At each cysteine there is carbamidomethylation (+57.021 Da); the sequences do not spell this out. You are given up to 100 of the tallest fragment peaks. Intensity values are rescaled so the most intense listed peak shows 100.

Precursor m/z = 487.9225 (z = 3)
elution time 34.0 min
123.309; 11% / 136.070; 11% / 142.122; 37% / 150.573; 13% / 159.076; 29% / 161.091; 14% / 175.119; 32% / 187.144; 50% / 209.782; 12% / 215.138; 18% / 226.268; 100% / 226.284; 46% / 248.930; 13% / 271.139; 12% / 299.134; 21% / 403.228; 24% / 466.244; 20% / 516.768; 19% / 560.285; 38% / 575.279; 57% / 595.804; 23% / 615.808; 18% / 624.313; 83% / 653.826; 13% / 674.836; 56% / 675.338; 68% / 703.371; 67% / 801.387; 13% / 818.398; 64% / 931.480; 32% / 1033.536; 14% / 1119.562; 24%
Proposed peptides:
#1 ITGASTLDKGDVER - 99%
Formula: C60H104N18O24; Error: -1.0 ppm; Stretches of unproven order: G10-D11, V12-E13
Fragment assignments:
internal TG	159.076
y1	175.119
a2	187.144
b2	215.138
y3	403.228
y8^2	466.244
y9^2	516.768
y10^2	560.285
y5	575.279
y11^2	595.804
y12^2	624.313
y13^2	674.836
y13^2 isotope	675.338
y6	703.371
y7	818.398
y8	931.480
y10	1119.562

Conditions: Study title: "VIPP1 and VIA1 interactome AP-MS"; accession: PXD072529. The study covers Synechocystis sp. PCC 6803 and Chlamydomonas reinhardtii. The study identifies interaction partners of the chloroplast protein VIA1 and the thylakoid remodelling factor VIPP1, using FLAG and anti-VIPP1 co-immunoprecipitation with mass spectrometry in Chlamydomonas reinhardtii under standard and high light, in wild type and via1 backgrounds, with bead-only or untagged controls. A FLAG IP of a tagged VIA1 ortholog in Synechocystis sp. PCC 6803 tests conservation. The sample: extract: co-immunoprecipitation eluate, in-gel trypsin digest. Proteolysis was carried out with trypsin. Fragmentation used: HCD.